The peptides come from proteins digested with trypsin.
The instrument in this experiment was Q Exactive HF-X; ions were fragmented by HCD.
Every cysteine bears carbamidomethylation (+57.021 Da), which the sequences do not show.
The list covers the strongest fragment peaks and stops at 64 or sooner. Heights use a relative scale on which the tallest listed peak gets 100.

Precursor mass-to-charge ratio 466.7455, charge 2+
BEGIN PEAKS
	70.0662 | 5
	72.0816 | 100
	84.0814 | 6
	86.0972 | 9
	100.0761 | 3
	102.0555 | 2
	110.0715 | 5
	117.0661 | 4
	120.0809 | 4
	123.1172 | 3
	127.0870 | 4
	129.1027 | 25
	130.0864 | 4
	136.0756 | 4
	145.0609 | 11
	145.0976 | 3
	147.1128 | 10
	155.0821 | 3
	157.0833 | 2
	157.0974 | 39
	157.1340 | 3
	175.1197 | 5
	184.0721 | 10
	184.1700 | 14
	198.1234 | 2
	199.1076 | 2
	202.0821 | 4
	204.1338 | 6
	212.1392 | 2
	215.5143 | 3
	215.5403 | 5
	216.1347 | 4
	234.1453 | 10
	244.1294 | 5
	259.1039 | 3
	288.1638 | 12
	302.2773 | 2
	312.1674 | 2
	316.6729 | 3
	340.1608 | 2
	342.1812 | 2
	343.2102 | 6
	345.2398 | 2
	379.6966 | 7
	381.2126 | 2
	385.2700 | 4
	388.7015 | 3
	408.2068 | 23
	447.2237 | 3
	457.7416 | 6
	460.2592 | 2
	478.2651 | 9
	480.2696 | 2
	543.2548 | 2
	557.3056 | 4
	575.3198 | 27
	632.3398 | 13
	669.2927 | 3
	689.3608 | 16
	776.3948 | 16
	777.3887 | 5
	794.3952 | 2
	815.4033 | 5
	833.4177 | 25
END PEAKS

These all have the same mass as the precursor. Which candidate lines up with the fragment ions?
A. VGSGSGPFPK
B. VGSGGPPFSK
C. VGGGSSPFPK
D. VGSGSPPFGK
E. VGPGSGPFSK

B fits best.

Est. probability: 0.99
Assignments: imm P = 70.0662, imm V = 72.0816, imm K-NH3 = 84.0814, int(GS-CO) = 117.0661, imm F = 120.0809, int(GP-CO) = 127.0870, a2 = 129.1027, y1-NH3 = 130.0864, int(GS) = 145.0609, y1 = 147.1128, int(GP) = 155.0821, b2 = 157.0974, int(GSG-H2O) = 184.0721, int(GSG) = 202.0821, a3 = 216.1347, y2 = 234.1453, b3 = 244.1294, int(GSGG) = 259.1039, y5^2 = 288.1638, y6^2 = 316.6729, b5-H2O = 340.1608, int(PPF) = 342.1812, y8-H2O^2 = 379.6966, y3 = 381.2126, y8^2 = 388.7015, y9-H2O^2 = 408.2068, parent-H2O^2 = 457.7416, y4-H2O = 460.2592, y4 = 478.2651, y5-H2O = 557.3056, y5 = 575.3198, y6 = 632.3398, y7 = 689.3608, y8 = 776.3948, y9-H2O = 815.4033, y9 = 833.4177